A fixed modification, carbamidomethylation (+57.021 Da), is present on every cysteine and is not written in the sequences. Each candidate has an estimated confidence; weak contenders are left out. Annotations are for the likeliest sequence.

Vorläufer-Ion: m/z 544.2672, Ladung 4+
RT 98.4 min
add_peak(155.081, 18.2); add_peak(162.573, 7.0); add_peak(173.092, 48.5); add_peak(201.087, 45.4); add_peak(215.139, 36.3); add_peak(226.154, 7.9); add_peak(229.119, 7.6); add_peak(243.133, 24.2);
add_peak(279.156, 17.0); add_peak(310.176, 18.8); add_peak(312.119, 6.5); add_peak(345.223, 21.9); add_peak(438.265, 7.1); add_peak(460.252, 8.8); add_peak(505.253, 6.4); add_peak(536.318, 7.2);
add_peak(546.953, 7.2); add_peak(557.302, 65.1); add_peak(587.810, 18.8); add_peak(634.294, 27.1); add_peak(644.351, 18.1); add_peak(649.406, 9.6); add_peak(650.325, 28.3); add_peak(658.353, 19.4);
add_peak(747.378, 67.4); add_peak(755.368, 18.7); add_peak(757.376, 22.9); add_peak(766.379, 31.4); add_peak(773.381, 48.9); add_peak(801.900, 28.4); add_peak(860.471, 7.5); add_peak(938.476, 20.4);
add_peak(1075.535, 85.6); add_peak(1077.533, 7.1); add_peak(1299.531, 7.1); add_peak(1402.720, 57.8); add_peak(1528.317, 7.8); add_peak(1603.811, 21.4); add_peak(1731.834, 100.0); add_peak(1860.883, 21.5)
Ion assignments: 173.092: a2; 201.087: b2; 215.139: internal EL-CO; 229.119: internal DL; 243.133: internal EL; 310.176: y2; 438.265: y3; 587.810: y9^2; 644.351: y10^2; 757.376: y12-H2O^2; 766.379: y12^2; 801.900: y13^2; 938.476: y7; 1075.535: y8; 1402.720: y11; 1731.834: y14; 1860.883: y15
Rank 1: AELEEAEDLVHEEELKYK
Est. probability: 0.99
Other possibilities: -
Calculated monoisotopic mass: 2173.0427 Da
Precursor mass error: -1.4 ppm
Bond coverage: 12 of 17
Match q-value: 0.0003
Source protein: LOW QUALITY PROTEIN: microtubule-associated protein 1A-like (LOC113106275, A0A6P6PRR7)
Position in protein: 874-891
Measured neutral mass: 2173.040 Da
Stretches of unproven order: A1-E2, E12-L15, Y17-K18

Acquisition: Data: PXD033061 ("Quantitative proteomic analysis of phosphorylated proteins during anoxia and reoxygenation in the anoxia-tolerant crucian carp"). The sample was prepared from Carassius carassius. Proteolytic enzyme: trypsin. Data were collected on Q Exactive.